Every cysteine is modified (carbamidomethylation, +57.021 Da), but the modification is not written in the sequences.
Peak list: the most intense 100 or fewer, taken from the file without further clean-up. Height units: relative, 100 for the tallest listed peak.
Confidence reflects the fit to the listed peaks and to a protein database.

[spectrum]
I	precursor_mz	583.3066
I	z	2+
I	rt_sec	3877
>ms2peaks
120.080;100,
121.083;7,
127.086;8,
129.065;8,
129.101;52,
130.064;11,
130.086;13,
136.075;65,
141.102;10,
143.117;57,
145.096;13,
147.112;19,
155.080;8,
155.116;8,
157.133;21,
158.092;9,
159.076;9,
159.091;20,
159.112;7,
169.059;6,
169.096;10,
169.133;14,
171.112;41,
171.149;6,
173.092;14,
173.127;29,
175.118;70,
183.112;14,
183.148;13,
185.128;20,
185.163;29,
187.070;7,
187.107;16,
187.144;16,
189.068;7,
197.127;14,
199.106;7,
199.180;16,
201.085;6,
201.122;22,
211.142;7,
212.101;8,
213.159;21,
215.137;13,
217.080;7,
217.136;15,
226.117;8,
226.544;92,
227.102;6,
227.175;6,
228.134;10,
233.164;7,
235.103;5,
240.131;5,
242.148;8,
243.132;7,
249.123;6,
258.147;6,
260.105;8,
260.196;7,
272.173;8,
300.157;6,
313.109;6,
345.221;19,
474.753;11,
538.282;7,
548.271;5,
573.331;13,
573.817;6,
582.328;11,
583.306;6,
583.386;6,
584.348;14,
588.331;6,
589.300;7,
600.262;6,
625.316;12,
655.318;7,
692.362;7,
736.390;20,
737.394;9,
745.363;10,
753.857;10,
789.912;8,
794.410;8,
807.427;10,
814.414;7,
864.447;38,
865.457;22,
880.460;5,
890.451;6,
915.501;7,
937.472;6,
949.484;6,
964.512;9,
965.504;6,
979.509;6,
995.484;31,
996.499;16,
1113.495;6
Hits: {"AVMGAYLDGLR": 0.99}
Modified residues: none | Molecular formula: C51H84N14O15S | Monoisotopic mass: 1164.5961 Da | Intensity explained: 28% | Backbone bonds with an ion: 7 of 10 | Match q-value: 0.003
Explained peaks:
- immonium Y, 136.075
- a2, 143.117
- y1-NH3, 158.092
- b2, 171.112
- y1, 175.118
- int MGA, 260.105
- y3, 345.221
- y5, 573.331
- y6, 736.390
- y6 M+1, 737.394
- y7, 807.427
- y8, 864.447
- y8 M+1, 865.457
- y9, 995.484

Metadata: Conditions of this sample: material: tomb wall material. The proteins had been digested by trypsin. These spectra were measured on Orbitrap Exploris 480.